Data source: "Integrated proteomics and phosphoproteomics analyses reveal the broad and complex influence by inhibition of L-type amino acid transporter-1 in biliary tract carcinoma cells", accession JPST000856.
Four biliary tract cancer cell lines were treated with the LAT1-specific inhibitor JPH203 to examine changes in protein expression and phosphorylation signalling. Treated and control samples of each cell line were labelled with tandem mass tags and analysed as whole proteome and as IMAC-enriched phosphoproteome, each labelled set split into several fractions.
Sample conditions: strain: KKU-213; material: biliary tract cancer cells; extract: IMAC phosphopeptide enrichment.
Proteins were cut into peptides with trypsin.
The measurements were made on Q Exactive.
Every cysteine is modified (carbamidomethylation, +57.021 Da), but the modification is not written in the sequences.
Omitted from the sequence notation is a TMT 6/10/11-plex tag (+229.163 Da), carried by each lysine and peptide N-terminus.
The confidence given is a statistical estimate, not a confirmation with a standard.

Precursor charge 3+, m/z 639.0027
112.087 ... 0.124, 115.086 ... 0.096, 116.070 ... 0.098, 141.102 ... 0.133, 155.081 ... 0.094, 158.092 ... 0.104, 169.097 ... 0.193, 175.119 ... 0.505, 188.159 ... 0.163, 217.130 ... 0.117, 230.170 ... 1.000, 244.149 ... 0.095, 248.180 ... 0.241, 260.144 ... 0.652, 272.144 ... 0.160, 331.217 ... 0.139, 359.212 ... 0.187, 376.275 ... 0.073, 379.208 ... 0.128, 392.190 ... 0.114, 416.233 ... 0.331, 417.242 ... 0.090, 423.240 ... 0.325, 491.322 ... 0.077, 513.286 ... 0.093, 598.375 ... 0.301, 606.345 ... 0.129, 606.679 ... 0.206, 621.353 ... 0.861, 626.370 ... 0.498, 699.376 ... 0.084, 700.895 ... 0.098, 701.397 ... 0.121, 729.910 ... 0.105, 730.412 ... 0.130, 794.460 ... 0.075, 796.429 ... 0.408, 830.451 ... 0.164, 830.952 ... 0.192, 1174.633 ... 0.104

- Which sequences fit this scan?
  {"EGPLPAARPAGAT(+79.97)LER": 0.99}

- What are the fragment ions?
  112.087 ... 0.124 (immonium R-17), 115.086 ... 0.096 (?), 116.070 ... 0.098 (?), 141.102 ... 0.133 (?), 155.081 ... 0.094 (?), 158.092 ... 0.104 (y1-17), 169.097 ... 0.193 (?), 175.119 ... 0.505 (y1), 188.159 ... 0.163 (?), 217.130 ... 0.117 (?), 230.170 ... 1.000 (cleaved tag), 244.149 ... 0.095 (?), 248.180 ... 0.241 (?), 260.144 ... 0.652 (?), 272.144 ... 0.160 (?), 331.217 ... 0.139 (a1), 359.212 ... 0.187 (b1), 376.275 ... 0.073 (?), 379.208 ... 0.128 (?), 392.190 ... 0.114 (?), 416.233 ... 0.331 (b2), 417.242 ... 0.090 (y3), 423.240 ... 0.325 (?), 491.322 ... 0.077 (?), 513.286 ... 0.093 (b3), 598.375 ... 0.301 (a4), 606.345 ... 0.129 (precursor-98(3+)), 606.679 ... 0.206 (precursor-98(3+) isotope), 621.353 ... 0.861 (?), 626.370 ... 0.498 (b4), 699.376 ... 0.084 (y7-98), 700.895 ... 0.098 (b13-98(2+)), 701.397 ... 0.121 (y14-98(2+)), 729.910 ... 0.105 (y15-98(2+)), 730.412 ... 0.130 (y15-98(2+) isotope), 794.460 ... 0.075 (b6), 796.429 ... 0.408 (y8-98), 830.451 ... 0.164 (?), 830.952 ... 0.192 (?), 1174.633 ... 0.104 (?)

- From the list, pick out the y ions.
  y1 and y3.